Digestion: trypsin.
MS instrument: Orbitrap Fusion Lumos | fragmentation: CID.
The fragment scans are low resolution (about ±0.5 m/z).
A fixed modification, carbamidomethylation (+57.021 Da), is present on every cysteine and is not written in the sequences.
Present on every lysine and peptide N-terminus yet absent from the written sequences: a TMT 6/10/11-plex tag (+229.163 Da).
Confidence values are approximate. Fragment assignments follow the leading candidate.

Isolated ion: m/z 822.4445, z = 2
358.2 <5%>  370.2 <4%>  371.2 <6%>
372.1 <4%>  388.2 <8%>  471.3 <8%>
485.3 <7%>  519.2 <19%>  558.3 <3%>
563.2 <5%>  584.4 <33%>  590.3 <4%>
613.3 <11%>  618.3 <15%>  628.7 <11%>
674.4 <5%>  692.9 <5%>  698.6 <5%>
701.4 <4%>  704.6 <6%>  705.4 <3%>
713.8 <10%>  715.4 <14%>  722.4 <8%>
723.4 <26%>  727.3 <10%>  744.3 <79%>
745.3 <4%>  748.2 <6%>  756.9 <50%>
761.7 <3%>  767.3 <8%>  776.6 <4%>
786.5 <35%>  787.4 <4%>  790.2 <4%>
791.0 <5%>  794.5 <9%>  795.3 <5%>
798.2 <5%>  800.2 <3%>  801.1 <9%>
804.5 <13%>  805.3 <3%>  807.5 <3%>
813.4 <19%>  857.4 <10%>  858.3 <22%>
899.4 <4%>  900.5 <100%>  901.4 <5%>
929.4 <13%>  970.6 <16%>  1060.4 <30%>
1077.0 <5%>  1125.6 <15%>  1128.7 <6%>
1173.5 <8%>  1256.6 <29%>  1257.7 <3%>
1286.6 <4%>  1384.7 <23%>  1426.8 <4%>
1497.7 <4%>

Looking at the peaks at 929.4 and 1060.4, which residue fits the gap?
The observed gap, 131.0, agrees with the residue mass of methionine (M), 131.0.

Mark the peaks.
y3	388.2
y4	519.2
y6	744.3
y7	858.3
y8	929.4
y9	1060.4
y10	1173.5
y11	1286.6
b1	358.2
b2	471.3
b3	584.4
b4	715.4
b5	786.5
b6	900.5
b8	1125.6
b9	1256.6
b10	1384.7
y3-H2O	370.2
y6-NH3	727.3
prec-H2O(2+)	813.4
y6 M+1	745.3
b5 M+1	787.4
b6 M+1	901.4
b9 M+1	1257.7

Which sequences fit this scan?
QLIMANPQMQQL [firm, 99%]

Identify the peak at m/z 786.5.
The peak at m/z 786.5 belongs to b5, i.e. the first 5 residues (QLIMA), charge 1+.

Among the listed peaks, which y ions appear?
y3, y4, y6, y7, y8, y9, y10 and y11.

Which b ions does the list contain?
b1, b2, b3, b4, b5, b6, b8, b9 and b10.

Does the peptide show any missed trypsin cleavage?
It has none.